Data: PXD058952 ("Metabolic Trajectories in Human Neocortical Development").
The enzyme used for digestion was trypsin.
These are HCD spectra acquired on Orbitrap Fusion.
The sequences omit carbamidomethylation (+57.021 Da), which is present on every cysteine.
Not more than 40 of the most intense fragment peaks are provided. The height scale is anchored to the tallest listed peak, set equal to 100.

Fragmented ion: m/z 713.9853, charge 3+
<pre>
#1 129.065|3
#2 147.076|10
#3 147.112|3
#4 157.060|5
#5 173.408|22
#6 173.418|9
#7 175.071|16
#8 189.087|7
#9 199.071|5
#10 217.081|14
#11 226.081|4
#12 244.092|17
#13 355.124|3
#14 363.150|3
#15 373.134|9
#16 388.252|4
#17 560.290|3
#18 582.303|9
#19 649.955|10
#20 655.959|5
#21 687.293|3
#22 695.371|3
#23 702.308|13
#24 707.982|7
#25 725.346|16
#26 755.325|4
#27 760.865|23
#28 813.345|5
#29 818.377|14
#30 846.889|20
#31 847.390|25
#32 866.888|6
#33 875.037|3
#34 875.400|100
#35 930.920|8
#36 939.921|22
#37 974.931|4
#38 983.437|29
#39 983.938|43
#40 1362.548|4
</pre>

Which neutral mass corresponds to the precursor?
2138.934 Da, calculated as (m/z − 1.00728) × 3.

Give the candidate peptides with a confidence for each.
SSSEGGDAGNDTRNTTSDLQK - almost certain

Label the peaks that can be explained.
[(147.112, "y1"), (388.252, "y3"), (582.303, "y10²⁺"), (725.346, "y13²⁺"), (760.865, "y14²⁺"), (818.377, "y15²⁺"), (846.889, "y16²⁺"), (875.400, "y17²⁺"), (939.921, "y18²⁺"), (983.437, "y19²⁺"), (655.959, "y19³⁺"), (175.071, "b2"), (866.888, "y17-NH3²⁺"), (930.920, "y18-H2O²⁺"), (974.931, "y19-NH3²⁺"), (157.060, "b2-H2O"), (244.092, "b3-H2O"), (373.134, "b4-H2O"), (147.076, "a2"), (707.982, "p-H2O³⁺"), (129.065, "int. AG"), (189.087, "int. TS"), (199.071, "int. SE-H2O"), (217.081, "int. SE"), (847.390, "y16²⁺ M+1"), (983.938, "y19²⁺ M+1")]